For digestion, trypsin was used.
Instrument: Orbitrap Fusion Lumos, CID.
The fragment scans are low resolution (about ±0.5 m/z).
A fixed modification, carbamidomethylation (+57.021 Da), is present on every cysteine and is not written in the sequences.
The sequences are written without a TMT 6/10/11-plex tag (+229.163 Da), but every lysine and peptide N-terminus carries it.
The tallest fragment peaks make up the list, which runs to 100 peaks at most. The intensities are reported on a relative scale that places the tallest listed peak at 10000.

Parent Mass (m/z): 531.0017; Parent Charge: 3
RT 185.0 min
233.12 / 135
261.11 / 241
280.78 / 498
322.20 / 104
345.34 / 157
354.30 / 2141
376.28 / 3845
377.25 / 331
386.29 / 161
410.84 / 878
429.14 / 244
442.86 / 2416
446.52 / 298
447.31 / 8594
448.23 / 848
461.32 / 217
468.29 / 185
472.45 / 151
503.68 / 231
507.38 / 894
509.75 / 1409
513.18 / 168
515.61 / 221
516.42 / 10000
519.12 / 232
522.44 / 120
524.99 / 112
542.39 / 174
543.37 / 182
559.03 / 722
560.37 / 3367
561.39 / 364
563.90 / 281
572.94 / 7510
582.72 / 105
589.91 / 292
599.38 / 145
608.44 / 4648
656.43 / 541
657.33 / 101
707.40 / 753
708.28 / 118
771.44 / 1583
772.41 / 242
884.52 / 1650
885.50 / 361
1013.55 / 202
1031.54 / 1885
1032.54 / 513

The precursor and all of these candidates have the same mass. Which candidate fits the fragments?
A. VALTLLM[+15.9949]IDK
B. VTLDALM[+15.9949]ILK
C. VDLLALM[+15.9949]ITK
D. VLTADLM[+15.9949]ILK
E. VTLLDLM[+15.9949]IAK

Candidate E, VTLLDLM[+15.9949]IAK. Matched b and y ions by option: 2 for A, 3 for B, 3 for C, 3 for D and 14 for E.

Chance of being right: 99%
Fragment annotation: 280.78: y3^2 | 354.30: y4^2 | 376.28: y1 | 410.84: y5^2 | 442.86: b6^2 | 447.31: y2 | 448.23: y2 isotope | 507.38: b7-H2O^2 | 516.42: b7^2 | 560.37: y3 | 561.39: y3 isotope | 563.90: b8-H2O^2 | 572.94: b8^2 | 608.44: b9^2 | 656.43: b4 | 657.33: b4 isotope | 707.40: y4 | 708.28: y4 isotope | 771.44: b5 | 772.41: b5 isotope | 884.52: b6 | 885.50: b6 isotope | 1013.55: b7-H2O | 1031.54: b7 | 1032.54: b7 isotope